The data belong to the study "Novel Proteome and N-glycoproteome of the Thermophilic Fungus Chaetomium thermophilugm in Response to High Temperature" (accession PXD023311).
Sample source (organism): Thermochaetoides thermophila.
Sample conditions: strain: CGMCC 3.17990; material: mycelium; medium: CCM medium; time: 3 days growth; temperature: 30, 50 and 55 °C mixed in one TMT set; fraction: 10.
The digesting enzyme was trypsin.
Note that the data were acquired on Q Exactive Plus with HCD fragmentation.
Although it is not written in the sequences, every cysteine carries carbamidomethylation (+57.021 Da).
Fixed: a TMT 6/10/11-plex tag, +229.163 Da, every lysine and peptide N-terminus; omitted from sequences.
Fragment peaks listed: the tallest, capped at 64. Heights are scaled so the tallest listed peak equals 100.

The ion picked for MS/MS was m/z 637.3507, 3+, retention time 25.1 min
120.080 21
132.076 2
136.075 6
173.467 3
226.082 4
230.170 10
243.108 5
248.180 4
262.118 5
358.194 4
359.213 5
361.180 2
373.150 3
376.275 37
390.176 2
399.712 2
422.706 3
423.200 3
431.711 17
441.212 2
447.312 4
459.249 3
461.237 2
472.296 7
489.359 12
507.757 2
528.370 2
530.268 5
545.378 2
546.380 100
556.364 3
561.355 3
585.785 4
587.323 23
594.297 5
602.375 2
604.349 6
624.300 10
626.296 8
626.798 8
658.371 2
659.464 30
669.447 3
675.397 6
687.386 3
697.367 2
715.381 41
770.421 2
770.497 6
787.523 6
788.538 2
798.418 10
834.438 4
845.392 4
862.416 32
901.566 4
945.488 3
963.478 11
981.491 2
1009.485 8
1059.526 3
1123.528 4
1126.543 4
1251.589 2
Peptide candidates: {"EIDQM(ox)FNQIGIK": 0.99}
Calculated mass: 1909.0385 Da | Source protein: Succinate dehydrogenase [ubiquinone] flavoprotein subunit, mitochondrial (CTHT_0057970, G0SCP6) | Location: 543-554 | Taxon: Chaetomium thermophilum | Measured neutral mass: 1909.030 Da | Residues whose order the peaks leave open: none
Ion assignments: 120.080 -> Imm-F, 230.170 -> tag ion, 243.108 -> int(NQ), 262.118 -> int(FN), 359.213 -> b1, 376.275 -> y1, 390.176 -> int(FNQ), 472.296 -> b2, 489.359 -> y2, 528.370 -> y3-H2O, 546.380 -> y3, 587.323 -> b3, 659.464 -> y4, 687.386 -> a4, 697.367 -> b4-H2O, 715.381 -> b4, 770.497 -> y5-NH3, 787.523 -> y5, 798.418 -> b5-CH4SO, 845.392 -> b5-NH3, 862.416 -> b5, 901.566 -> y6, 945.488 -> b6-CH4SO, 981.491 -> a6, 1009.485 -> b6, 1059.526 -> b7-CH4SO, 1123.528 -> b7, 1251.589 -> b8